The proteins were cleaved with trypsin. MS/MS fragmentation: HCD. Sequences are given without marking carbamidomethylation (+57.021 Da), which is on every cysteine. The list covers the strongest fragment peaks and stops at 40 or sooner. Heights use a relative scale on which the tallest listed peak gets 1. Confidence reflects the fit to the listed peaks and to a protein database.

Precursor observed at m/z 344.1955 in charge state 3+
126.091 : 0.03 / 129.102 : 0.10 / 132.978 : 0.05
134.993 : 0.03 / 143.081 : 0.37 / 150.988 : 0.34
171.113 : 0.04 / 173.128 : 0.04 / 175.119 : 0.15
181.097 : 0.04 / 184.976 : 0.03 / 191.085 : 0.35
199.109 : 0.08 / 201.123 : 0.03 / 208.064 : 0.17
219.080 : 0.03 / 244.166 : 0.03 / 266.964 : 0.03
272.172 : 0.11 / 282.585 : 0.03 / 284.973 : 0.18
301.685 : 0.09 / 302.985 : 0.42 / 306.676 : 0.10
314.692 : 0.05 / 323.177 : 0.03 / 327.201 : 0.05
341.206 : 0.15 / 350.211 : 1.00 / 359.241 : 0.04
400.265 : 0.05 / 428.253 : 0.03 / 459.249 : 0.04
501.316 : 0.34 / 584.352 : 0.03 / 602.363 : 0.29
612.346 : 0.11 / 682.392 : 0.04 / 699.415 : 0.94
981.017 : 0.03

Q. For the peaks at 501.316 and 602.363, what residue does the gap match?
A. That is a gap of 101.047, so it matches threonine (T) (residue mass 101.048).

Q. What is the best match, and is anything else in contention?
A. ISMPTTKPR
ID confidence: 0.99

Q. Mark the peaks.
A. 350.211 -> y6++; 699.415 -> y6+; 191.085 -> int. SM-CO; 501.316 -> y4+; 602.363 -> y5+; 341.206 -> y6-H2O++; 175.119 -> y1+; 272.172 -> y2+; 301.685 -> y5++; 199.109 -> int. PT; 400.265 -> y3+; 327.201 -> int. TKP; 171.113 -> int. PT-CO; 682.392 -> y6-NH3+; 173.128 -> a2+; 181.097 -> int. PT-H2O; 459.249 -> y8++; 428.253 -> int. PTTK; 219.080 -> int. SM; 584.352 -> y5-H2O+; 201.123 -> b2+